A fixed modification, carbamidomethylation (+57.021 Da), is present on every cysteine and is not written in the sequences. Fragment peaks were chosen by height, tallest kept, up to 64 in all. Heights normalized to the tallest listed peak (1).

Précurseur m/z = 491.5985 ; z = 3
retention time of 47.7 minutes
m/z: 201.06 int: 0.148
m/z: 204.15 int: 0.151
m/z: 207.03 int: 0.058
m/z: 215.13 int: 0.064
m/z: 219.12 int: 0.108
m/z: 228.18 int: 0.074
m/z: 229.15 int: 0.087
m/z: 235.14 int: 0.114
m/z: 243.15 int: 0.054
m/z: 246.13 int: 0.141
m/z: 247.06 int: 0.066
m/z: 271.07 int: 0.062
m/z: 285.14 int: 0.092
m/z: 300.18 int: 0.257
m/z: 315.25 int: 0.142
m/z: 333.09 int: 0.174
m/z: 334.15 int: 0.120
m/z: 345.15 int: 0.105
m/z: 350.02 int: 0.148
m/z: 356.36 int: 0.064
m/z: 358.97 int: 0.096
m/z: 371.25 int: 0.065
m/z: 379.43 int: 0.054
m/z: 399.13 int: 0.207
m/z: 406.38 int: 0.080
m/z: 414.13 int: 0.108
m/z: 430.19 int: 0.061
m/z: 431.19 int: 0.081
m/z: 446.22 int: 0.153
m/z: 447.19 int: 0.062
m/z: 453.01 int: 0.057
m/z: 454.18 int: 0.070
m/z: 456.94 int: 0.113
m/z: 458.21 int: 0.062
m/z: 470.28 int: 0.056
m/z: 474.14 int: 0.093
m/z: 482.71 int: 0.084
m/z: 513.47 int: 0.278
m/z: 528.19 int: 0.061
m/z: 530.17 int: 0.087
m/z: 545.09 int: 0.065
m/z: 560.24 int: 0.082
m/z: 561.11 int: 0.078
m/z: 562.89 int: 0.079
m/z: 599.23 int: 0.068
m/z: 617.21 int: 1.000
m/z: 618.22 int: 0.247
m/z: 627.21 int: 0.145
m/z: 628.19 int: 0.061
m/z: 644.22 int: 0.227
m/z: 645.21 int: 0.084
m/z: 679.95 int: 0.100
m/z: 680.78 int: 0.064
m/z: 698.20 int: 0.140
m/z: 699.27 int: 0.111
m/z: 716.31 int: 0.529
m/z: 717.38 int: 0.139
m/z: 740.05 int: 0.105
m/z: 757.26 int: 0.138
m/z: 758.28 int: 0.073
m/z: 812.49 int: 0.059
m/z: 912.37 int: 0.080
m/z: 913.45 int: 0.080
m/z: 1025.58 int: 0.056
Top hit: ISFVITIHDAEAR with an M+1 precursor (75%); anything else (25%)
Precursor neutral mass: 1471.774 Da (M+1 peak)
Fragment annotation:
b2	201.06
y2-H2O	228.18
y2-NH3	229.15
y2	246.13
y6^2	350.02
y7^2	406.38
y4	446.22
y8^2	456.94
y9^2	513.47
b5	560.24
y10^2	562.89
y12^2	679.95
y6	698.20
y8	912.37
y9	1025.58

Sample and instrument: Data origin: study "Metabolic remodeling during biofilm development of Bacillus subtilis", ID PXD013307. Species: Bacillus subtilis subsp. subtilis NCIB 3610 = ATCC 6051 = DSM 10. Recorded for this sample: strain: NCIB 3610; material: pellicle biofilm cells; time: 32 h. Protease for the digest: trypsin. Acquired with HCD fragmentation. Fragment masses are of low resolution, good to about 0.5 m/z.